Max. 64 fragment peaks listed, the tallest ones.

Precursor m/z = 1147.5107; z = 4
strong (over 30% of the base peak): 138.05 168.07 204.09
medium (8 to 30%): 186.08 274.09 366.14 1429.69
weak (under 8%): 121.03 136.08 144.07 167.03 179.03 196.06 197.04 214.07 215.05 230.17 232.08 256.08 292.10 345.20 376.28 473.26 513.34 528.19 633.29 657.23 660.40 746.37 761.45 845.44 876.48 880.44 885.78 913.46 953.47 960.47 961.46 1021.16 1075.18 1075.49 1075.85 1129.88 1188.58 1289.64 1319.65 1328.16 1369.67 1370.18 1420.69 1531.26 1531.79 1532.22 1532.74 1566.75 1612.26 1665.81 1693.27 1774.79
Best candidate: [TMT6plex]-DQC[Carbamidomethyl]IVDDITYNVNDTFHK[TMT6plex], glycosylated (about 1931 Da of glycan, composition uncertain), taking the precursor as the M+1 isotope peak
Confidence: 0.90
Not ruled out: none found
Observed mass: 4586.014 Da
Peak labels: 136.08 imm Y, 138.05 HexNAc fragment, 144.07 HexNAc fragment, 168.07 HexNAc-2H2O, 186.08 HexNAc-H2O, 204.09 HexNAc, 230.17 cleaved tag, 345.20 b1, 366.14 HexHexNAc, 376.28 y1, 473.26 b2, 513.34 y2, 528.19 Hex2HexNAc, 633.29 b3, 660.40 y3, 746.37 b4, 761.45 y4, 845.44 b5, 876.48 y5, 885.78 Y0^3+, 953.47 Y1^3+, 960.47 b6, 1021.16 Y2^3+, 1075.18 Y3^3+, 1075.49 b7, 1188.58 b8, 1289.64 b9, 1328.16 Y0^2+, 1566.75 b11, 1612.26 Y3^2+, 1665.81 b12

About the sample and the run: The sample material stems from Canis lupus. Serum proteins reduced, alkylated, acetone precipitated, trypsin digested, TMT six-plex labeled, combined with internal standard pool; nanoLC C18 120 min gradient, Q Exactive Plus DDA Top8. Sample conditions: material: serum. Enzyme: trypsin.